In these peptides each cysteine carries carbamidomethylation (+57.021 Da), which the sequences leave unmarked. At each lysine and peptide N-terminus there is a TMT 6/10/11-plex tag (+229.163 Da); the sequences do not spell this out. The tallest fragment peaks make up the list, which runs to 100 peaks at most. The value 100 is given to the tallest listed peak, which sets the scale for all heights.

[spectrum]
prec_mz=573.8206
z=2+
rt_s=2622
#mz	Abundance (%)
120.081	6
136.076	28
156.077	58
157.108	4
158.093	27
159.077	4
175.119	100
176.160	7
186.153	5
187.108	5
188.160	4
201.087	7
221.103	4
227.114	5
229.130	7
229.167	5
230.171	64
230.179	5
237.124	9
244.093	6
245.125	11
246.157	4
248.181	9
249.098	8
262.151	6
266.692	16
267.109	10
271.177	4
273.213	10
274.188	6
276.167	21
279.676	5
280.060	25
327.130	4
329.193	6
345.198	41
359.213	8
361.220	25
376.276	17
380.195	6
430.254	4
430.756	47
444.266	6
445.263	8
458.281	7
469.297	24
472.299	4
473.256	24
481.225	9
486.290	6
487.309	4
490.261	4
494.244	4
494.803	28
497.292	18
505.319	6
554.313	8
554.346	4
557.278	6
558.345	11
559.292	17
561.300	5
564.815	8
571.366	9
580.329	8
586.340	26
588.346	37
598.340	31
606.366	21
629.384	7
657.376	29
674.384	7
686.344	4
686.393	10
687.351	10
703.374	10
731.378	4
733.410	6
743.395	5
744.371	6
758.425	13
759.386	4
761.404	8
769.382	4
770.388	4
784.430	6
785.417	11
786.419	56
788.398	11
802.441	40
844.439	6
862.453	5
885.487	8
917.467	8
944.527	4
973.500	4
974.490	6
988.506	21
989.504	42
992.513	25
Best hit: DQLAEVSR 99%
Modified residues: only the fixed ones
Formula: C45[13C]4H84N13[15N]O17
Intensity explained: 40%
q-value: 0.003
Measured neutral mass: 1145.627 Da
Order not shown by the fragments: none
What each peak is:
175.119 → y(1) +R
262.151 → y(2) +S
361.220 → y(3) +V
490.261 → y(4) +E
561.300 → y(5) +A
674.384 → y(6) +L
802.441 → y(7) +Q
345.198 → b(1) +D
473.256 → b(2) +Q
586.340 → b(3) +L
657.376 → b(4) +A
786.419 → b(5) +E
885.487 → b(6) +V
157.108 → y(1)-H2O
158.093 → y(1)-NH3
245.125 → y(2)-NH3
237.124 → y(4)-NH3++
784.430 → y(7)-H2O
785.417 → y(7)-NH3
445.263 → a(2)
558.345 → a(3)
629.384 → a(4)
758.425 → a(5)
564.815 → prec-H2O++
230.171 → tag ion
Probable co-eluting peptide: DVDGATLAR [z=2] - y(2) 246.157, b(2) 444.266, b(3) 559.292, y(6) 588.346, b(5) 687.351, y(7) 703.374, b(6) 788.398

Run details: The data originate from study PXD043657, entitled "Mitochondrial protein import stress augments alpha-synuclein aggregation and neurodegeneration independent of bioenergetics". The origin of the sample is Mus musculus. Sample conditions: material: spinal cord, Triton X-100 insoluble fraction; extract: 0.5% Triton X-100 insoluble fraction. Digested with trypsin. Data were collected on Orbitrap Fusion Lumos.